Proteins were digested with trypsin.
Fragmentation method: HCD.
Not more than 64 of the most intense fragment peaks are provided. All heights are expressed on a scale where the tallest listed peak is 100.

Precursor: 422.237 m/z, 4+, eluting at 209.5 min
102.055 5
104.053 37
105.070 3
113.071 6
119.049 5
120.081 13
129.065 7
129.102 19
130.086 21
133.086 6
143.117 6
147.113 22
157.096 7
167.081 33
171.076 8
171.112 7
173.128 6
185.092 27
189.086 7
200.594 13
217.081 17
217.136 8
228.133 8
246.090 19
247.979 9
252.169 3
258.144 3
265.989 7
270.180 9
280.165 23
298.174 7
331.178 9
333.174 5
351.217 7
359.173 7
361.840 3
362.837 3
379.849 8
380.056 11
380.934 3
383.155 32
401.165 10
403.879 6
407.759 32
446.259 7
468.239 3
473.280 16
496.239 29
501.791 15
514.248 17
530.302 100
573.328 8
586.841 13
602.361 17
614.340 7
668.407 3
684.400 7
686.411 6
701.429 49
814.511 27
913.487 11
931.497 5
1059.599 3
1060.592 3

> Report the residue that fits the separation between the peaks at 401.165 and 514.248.
Measured gap 113.083 versus residue mass 113.084: a match to leucine or isoleucine (L/I).

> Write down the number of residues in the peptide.
Peptide length = 16 residues.

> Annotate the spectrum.
y1 = 147.113, y3 = 333.174, y4 = 446.259, y5 = 602.361, y6 = 701.429, y6^2 = 351.217, y7 = 814.511, y7^2 = 407.759, y8^2 = 473.280, y9^2 = 501.791, y10 = 1059.599, y10^2 = 530.302, y11^2 = 586.841, b2 = 217.081, b4 = 401.165, b5 = 514.248, y1-18 = 129.102, y1-17 = 130.086, y2-18 = 258.144, y6-17 = 684.400, b4-18 = 383.155, b5-18 = 496.239, a2 = 189.086, internal LG-28 = 143.117, internal PS-28 = 157.096, internal PS-18 = 167.081, internal LG = 171.112, internal PS = 185.092, internal LGG = 228.133, internal GGM = 246.090, internal PSI-18 = 280.165, internal PSI = 298.174, internal LGGM = 359.173, immonium E = 102.055, immonium M = 104.053

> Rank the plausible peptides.
TDPSILGGMIVRIGEK, probability 0.99

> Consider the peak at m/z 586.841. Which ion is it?
At m/z 586.841: y11^2, corresponding to the last 11 residues (LGGMIVRIGEK), charge 2+.